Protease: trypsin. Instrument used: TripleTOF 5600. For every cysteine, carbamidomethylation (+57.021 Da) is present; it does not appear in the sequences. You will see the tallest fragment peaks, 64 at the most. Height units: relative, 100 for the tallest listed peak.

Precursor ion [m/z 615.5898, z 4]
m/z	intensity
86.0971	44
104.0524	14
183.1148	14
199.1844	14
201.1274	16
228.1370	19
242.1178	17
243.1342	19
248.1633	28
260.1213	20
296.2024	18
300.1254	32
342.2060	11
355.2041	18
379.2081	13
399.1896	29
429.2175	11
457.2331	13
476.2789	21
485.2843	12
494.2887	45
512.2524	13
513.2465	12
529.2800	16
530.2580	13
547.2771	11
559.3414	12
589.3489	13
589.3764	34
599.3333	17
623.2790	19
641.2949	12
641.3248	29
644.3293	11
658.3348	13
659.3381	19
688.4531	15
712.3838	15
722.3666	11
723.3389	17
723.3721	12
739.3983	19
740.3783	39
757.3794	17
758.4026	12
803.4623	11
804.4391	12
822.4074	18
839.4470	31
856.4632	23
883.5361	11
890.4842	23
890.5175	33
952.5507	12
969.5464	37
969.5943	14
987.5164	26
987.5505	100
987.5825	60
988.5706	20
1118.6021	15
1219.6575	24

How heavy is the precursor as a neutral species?
2458.330 Da [(m/z − 1.00728) × 4].

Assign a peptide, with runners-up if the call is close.
#1 LNSNTQVVLLSATMPSDVLEVTK (prob. 99%)

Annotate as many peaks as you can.
y2 = 248.16 | y4 = 476.28 | y5 = 589.35 | y7 = 803.46 | y8 = 890.48 | y9 = 987.55 | y10 = 1118.60 | y11 = 1219.66 | b2 = 228.14 | b4 = 429.22 | b5 = 530.26 | b6 = 658.33 | b7 = 757.38 | b8 = 856.46 | b9 = 969.55 | b5-H2O = 512.25 | b5-NH3 = 513.25 | b6-NH3 = 641.29 | b7-NH3 = 740.38 | b8-NH3 = 839.45 | int. VLE = 342.21 | int. PSDV = 399.19 | int. DVLE = 457.23 | int. PSDVLE = 641.32 | imm. L/I = 86.10 | imm. M = 104.05